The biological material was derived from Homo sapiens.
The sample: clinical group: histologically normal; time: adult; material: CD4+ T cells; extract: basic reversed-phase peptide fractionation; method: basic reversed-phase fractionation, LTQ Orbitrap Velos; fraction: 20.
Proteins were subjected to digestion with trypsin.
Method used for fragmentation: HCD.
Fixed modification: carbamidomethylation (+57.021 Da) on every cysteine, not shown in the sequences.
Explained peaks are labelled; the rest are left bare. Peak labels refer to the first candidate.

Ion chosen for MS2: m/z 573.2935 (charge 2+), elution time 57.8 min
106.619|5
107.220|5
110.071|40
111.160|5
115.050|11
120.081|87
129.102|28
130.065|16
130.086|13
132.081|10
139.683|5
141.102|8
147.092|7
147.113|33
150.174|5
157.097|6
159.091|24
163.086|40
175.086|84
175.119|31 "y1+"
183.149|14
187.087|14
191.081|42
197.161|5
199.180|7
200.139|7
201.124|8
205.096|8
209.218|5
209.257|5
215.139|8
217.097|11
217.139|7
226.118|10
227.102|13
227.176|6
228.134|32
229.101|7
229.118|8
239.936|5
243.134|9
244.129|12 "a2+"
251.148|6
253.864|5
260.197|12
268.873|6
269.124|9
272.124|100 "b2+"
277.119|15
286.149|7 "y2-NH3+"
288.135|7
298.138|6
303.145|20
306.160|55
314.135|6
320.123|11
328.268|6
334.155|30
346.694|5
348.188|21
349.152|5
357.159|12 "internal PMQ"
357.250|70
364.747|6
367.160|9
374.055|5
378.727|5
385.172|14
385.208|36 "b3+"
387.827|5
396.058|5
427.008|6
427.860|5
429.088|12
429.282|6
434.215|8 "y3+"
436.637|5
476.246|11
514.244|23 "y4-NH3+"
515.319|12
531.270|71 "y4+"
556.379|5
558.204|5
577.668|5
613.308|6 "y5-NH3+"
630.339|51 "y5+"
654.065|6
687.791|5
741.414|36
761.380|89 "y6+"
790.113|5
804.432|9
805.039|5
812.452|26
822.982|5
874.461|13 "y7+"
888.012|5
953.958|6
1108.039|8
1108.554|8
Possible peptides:
1. [Carbamyl]-DLLMVPMQR | almost certain
Error: -0.7 ppm
Bonds covered: 6 of 8
Measured neutral mass: 1144.572 Da